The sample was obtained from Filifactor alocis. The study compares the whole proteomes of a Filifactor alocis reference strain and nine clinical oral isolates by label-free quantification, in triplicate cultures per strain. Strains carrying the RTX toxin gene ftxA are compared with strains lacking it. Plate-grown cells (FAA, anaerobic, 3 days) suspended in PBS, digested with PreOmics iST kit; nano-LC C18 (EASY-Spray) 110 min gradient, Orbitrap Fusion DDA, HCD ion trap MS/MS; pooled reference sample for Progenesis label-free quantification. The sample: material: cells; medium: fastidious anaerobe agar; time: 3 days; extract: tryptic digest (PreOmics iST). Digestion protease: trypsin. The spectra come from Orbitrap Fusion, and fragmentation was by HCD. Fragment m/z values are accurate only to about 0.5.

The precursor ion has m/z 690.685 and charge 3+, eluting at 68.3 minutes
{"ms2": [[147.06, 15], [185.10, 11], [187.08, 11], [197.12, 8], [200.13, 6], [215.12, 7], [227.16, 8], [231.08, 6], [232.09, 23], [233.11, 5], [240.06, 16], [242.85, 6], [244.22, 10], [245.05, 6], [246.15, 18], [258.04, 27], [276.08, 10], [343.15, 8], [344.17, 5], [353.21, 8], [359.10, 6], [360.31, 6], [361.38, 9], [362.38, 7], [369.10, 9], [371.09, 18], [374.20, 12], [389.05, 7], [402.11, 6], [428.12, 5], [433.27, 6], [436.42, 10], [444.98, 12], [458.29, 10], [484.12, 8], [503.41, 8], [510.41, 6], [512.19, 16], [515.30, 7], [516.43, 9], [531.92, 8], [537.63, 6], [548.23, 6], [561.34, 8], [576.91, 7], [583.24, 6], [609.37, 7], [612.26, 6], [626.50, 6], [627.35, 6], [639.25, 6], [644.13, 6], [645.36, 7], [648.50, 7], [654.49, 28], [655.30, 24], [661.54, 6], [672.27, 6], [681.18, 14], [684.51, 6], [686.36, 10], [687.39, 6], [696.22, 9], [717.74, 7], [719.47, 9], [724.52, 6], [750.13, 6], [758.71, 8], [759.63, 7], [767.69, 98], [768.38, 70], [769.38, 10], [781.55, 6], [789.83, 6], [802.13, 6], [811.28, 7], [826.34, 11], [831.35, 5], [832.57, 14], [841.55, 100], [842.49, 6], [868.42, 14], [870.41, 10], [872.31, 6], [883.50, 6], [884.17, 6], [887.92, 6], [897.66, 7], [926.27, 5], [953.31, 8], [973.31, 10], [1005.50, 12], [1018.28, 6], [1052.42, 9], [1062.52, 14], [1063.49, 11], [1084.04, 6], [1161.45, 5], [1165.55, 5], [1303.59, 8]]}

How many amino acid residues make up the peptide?
Peptide length = 19 residues.

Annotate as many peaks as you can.
232.09 -> y2; 484.12 -> y4; 583.24 -> y5; 868.42 -> y8; 1005.50 -> y9; 503.41 -> y9(2+); 1062.52 -> y10; 531.92 -> y10(2+); 719.47 -> y13(2+); 767.69 -> y14(2+); 841.55 -> y15(2+); 561.34 -> y15(3+); 276.08 -> b3; 1303.59 -> b12; 215.12 -> y2-17; 832.57 -> y15-18(2+); 258.04 -> b3-18; 371.09 -> b4-18; 147.06 -> a2; 1063.49 -> y10 M+1

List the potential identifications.
SSTIFPEFVGHTIAVHDGR
Probability: 0.99

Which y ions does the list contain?
y2, y4, y5, y8, y9, y10, y13, y14 and y15.

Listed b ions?
b3 and b12.

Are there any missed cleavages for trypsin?
No.